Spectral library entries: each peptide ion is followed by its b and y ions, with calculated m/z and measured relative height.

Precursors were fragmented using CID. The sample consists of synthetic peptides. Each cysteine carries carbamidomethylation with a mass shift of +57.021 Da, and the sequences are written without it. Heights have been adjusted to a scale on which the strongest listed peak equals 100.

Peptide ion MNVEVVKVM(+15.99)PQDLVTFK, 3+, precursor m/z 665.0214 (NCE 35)
{198.118, 0.4}[y3^2] {246.091, 15.8}[b2] {294.181, 1.3}[y2] {304.194, 0.4}[y5^2] {345.159, 9.3}[b3] {395.229, 1.6}[y3] {450.255, 1.8}[b8^2] {474.202, 13.3}[b4]
{474.263, 13.3}[y8^2] {494.297, 2.0}[y4] {523.772, 5.0}[b9^2] {547.781, 3.9}[y9^2] {572.299, 2.6}[b10^2] {573.270, 11.2}[b5] {597.315, 2.9}[y10^2] {607.381, 8.1}[y5]
{636.328, 5.4}[b11^2] {661.363, 0.2}[y11^2] {672.339, 2.2}[b6] {693.841, 4.0}[b12^2] {710.897, 43.9}[y12^2] {722.408, 5.9}[y6] {750.383, 4.9}[b13^2] {760.431, 55.1}[y13^2]
{799.918, 3.5}[b14^2] {800.433, 2.6}[b7] {824.953, 100.0}[y14^2] {850.442, 4.2}[b15^2] {850.467, 4.2}[y7] {874.487, 94.3}[y15^2] {899.502, 0.9}[b8] {923.976, 5.1}[b16^2]
{931.508, 24.2}[y16^2] {947.520, 16.4}[y8] {1046.537, 4.0}[b9] {1094.555, 2.0}[y9] {1143.590, 0.3}[b10] {1193.623, 1.5}[y10] {1271.649, 0.1}[b11] {1420.787, 0.1}[y12]
{1648.898, 0.1}[y14]

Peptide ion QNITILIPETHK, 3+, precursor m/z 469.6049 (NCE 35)
{147.113, 0.9}[y1] {193.113, 0.2}[y3^2] {243.109, 1.6}[b2] {257.635, 0.3}[y4^2] {284.172, 0.3}[y2] {306.161, 61.0}[y5^2] {356.193, 1.2}[b3] {362.703, 13.5}[y6^2]
{385.219, 2.3}[y3] {419.245, 22.6}[y7^2] {475.787, 5.1}[y8^2] {514.262, 1.4}[y4] {526.311, 33.0}[y9^2] {570.325, 4.9}[b5] {582.853, 11.9}[y10^2] {611.315, 100.0}[y5]
{630.851, 1.3}[b11^2] {639.874, 3.2}[y11^2] {683.409, 27.9}[b6] {724.399, 6.8}[y6] {796.493, 4.9}[b7] {837.483, 3.1}[y7] {893.545, 0.1}[b8] {950.567, 0.1}[y8]

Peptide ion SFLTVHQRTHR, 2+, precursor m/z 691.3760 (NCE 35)
{235.108, 11.5}[b2] {312.178, 12.0}[y2] {343.187, 0.8}[b6^2] {348.192, 8.6}[b3] {349.196, 2.0}[y5^2] {407.216, 3.0}[b7^2] {413.226, 21.8}[y3] {449.239, 6.7}[b4]
{467.260, 2.9}[y7^2] {485.267, 4.2}[b8^2] {517.784, 13.0}[y8^2] {548.308, 7.8}[b5] {569.327, 6.9}[y4] {574.326, 4.6}[y9^2] {604.320, 33.5}[b10^2] {647.860, 14.4}[y10^2]
{685.367, 11.3}[b6] {697.385, 1.9}[y5] {813.425, 8.5}[b7] {834.444, 16.1}[y6] {933.513, 4.5}[y7] {969.526, 16.5}[b8] {1034.560, 18.5}[y8] {1070.574, 15.8}[b9]
{1147.644, 3.4}[y9] {1207.633, 100.0}[b10]

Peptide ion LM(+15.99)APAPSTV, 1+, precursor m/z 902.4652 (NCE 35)
{261.127, 1.1}[b2] {306.166, 0.5}[y3] {332.164, 4.0}[b3] {403.219, 39.3}[y4] {429.217, 3.2}[b4] {474.256, 3.1}[y5] {500.254, 55.3}[b5] {571.309, 100.0}[y6]
{597.307, 3.3}[b6] {642.346, 80.4}[y7] {684.339, 24.2}[b7] {785.386, 36.6}[b8] {789.381, 2.5}[y8]